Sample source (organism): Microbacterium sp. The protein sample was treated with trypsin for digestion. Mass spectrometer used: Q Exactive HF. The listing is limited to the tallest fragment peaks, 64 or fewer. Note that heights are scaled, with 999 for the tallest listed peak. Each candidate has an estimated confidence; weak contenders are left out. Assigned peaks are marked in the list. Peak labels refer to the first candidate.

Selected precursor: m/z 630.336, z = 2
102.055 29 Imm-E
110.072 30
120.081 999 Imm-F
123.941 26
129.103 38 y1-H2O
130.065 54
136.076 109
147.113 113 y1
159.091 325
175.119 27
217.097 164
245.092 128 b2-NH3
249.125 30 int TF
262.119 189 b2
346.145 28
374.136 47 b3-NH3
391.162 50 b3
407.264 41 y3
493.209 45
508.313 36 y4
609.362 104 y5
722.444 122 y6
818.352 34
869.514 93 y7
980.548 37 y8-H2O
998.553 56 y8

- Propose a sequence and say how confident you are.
  * FNEFLTTFLK 0.99

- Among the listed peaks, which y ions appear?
  y1, y3, y4, y5, y6, y7 and y8.